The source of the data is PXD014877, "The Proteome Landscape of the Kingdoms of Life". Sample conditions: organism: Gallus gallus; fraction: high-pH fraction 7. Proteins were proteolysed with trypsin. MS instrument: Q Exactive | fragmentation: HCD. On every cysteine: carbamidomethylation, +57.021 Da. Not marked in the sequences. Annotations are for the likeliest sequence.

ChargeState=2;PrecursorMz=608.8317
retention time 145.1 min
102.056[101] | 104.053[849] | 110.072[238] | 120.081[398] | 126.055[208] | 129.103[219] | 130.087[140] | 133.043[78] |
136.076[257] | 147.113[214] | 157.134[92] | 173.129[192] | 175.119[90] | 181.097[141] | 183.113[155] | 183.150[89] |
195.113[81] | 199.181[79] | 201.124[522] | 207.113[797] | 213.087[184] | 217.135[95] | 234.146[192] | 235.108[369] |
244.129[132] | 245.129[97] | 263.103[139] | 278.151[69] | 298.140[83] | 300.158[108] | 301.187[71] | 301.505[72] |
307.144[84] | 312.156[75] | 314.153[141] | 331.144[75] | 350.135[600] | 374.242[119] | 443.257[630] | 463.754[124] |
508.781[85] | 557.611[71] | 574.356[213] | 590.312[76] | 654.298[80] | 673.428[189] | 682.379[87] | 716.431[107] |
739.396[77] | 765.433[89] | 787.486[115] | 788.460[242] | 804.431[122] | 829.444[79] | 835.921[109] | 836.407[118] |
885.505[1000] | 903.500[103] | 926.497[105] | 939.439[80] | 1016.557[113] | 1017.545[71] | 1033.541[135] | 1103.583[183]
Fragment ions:
y1 +K 147.113
y3 +NL 374.242
y5 +SL 574.356
y6 +V 673.428
y7 +D 788.460
y8 +P 885.505
y8 2+ 443.257
y9 +M 1016.557
y9 2+ 508.781
y10 +S 1103.583
b2 +IS 201.124
y1-H2O 129.103
y1-NH3 130.087
b2-H2O 183.113
b3-H2O 314.153
a2 173.129
internal-PD 213.087
internal-PDV 312.156
imm M 104.053
ID: ISMPDVSLNLK
P(correct): 0.99
Elemental formula: C53H93N13O17S
Theoretical neutral mass: 1215.6533 Da
Precursor error: -3.7 ppm
Bond coverage: 8 of 10
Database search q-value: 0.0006
Precursor neutral mass: 1215.649 Da
Order not fixed by the main ion series: S7-L8, N9-L10